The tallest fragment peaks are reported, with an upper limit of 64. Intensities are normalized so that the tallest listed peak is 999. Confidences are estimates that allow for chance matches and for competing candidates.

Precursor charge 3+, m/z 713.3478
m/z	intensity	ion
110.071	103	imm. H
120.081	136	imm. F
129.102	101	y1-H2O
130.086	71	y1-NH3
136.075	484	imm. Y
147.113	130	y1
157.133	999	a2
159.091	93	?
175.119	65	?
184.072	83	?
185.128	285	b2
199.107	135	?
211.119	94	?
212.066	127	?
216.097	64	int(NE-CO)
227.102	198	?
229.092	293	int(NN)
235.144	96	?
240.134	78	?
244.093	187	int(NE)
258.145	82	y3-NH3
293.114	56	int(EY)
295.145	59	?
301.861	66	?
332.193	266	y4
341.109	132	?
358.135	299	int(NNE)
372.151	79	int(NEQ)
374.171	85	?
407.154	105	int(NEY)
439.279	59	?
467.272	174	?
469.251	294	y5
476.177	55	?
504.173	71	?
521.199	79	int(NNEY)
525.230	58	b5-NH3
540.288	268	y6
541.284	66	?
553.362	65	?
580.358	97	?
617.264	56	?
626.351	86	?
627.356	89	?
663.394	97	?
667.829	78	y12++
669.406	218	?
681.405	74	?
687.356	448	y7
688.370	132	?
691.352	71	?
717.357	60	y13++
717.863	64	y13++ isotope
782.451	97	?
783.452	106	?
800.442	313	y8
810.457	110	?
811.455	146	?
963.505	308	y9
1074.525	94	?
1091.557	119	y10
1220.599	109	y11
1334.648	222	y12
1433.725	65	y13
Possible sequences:
  AINNEYVNEQYLFAHGGAK, 0.99
Elemental formula: C96H140N26O30
Calculated mass: 2137.0229 Da
Precursor mass error: -0.6 ppm
Matched intensity: 66%
Backbone bonds with an ion: 12 of 18
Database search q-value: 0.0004
Observed mass: 2137.022 Da

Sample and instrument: Proteins were digested with trypsin. For these measurements the instrument was Q Exactive and fragmentation was done by HCD.